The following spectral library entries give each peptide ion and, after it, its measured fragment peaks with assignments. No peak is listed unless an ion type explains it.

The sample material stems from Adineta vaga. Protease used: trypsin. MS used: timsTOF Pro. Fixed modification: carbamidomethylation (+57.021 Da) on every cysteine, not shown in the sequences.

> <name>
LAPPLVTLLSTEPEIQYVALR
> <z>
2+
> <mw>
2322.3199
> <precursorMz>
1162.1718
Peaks
288.205  1 (y2)
308.199  2 (internal PPL)
359.242  3 (y3)
407.269  4 (internal PPLV)
508.316  2 (internal PPLVT)
563.391  2 (a6)
591.388  13 (b6)
621.377  3 (y5)
621.395  2 (internal PPLVTL)
692.436  4 (b7)
749.436  3 (y6)
787.506  3 (b8-H2O)
805.520  10 (b8)
862.518  2 (y7)
918.604  13 (b9)
1005.650  1 (b10)
1088.611  11 (y9)
1217.651  4 (y10)
1235.726  4 (b12)
1318.706  3 (y11)
1405.741  6 (y12)
1518.807  2 (y13)
2139.207  100 (y19)
2323.323  74 (prec)
$$$$
Assignment confidence: 99%